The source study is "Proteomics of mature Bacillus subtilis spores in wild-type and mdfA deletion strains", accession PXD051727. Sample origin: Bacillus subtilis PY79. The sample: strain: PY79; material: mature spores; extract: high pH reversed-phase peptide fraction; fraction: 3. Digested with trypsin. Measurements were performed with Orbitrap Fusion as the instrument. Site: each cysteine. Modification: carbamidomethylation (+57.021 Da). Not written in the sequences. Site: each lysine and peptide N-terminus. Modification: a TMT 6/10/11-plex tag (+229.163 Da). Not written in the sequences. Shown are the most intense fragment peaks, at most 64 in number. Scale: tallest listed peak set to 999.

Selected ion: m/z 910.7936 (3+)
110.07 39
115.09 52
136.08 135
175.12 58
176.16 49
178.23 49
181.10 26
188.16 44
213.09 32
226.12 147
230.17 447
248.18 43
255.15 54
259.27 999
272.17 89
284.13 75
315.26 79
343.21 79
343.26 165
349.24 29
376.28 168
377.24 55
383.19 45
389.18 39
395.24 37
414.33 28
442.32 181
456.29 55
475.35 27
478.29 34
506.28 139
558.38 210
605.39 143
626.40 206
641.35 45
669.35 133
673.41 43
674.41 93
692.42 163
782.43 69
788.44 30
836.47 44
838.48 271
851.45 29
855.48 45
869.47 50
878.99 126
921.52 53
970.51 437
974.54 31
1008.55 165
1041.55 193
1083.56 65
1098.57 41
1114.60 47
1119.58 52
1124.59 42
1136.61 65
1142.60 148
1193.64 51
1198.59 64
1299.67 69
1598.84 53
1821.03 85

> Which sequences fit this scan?
LVYSYDATPQYQSM[Oxidation]PDAVIAPR, very strong

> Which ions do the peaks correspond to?
230.17 whole tag, 970.51 b6, 838.48 y8, 626.40 y6, 1041.55 b7, 442.32 b2, 343.26 b1, 1008.55 y10-CH4SO, 692.42 b4, 1142.60 b8, 605.39 b3, 136.08 immonium Y, 674.41 b4-H2O, 272.17 y2, 315.26 a1, 343.21 y3, 284.13 internal PDA, 1299.67 y12-CH4SO, 1136.61 y11-CH4SO, 175.12 y1, 456.29 y4, 255.15 y2-NH3, 921.52 y9-CH4SO, 1114.60 a8, 383.19 internal PDAV, 855.48 b5, 1124.59 b8-H2O, 389.18 internal PQY, 414.33 a2

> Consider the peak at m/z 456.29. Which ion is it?
m/z 456.29 is due to y4, that is, the last 4 residues (IAPR), charge 1+.